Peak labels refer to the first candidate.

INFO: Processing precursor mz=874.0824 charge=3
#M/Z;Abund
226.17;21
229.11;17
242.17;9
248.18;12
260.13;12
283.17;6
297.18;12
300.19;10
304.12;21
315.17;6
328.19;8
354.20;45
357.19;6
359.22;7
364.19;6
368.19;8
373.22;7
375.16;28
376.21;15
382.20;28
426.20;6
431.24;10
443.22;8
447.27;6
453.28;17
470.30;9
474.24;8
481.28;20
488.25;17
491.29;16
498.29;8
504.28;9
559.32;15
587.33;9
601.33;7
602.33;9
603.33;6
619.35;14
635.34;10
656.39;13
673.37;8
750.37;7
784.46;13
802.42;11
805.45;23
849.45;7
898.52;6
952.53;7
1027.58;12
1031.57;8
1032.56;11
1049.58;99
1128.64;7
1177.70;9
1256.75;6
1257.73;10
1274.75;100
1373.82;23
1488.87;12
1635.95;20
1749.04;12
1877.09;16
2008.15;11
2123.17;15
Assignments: y2 +TK = 248.18 | y4 +NE = 491.29 | y5 +Q = 619.35 | y6 +W = 805.45 | y7 +F = 952.53 | y8 +P = 1049.58 | y9 +K = 1177.70 | y10 +P = 1274.75 | y11 +V = 1373.82 | y12 +D = 1488.87 | y13 +F = 1635.95 | y14 +L = 1749.04 | y16 +GA = 1877.09 | y17 +M = 2008.15 | y18 +D = 2123.17 | b6 = 498.29 | y3-H2O = 359.22 | y4-NH3 = 474.24 | y5-H2O = 601.33 | y5-NH3 = 602.33 | y8-H2O = 1031.57 | y8-NH3 = 1032.56 | y10-H2O = 1256.75 | y10-NH3 = 1257.73 | b5-NH3 = 382.20 | b6-NH3 = 481.28 | b9-NH3 = 784.46 | a6 = 470.30
Peptide: GLGGNVDMGALFDVPKPFWQNETK
P(correct): 0.99
Next best: none found
Modifications: none; Precursor mass error: -20.5 ppm; Share of listed intensity explained: 56%; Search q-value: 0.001; From protein: phosphoenolpyruvate carboxykinase (GTP) (LOC115570473, A0A671VLK4); Taxon: Sparus aurata; Order not fixed by the main ion series: G1-V6, G9-A10, N21-E22, T23-K24

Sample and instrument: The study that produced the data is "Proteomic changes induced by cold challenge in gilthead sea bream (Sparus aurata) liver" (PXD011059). Sample source (organism): Sparus aurata. The sample: material: liver (pool of three fish); time: t0 (start, 18 °C); medium: experimental feed formulation; setting: recirculating aquaculture system tanks; extract: urea/thiourea/CHAPS protein extract, filter-aided tryptic digest. The proteins had been digested by trypsin. Recorded on Q-Tof Ultima. MS2 resolution: low (0.5 m/z tolerance).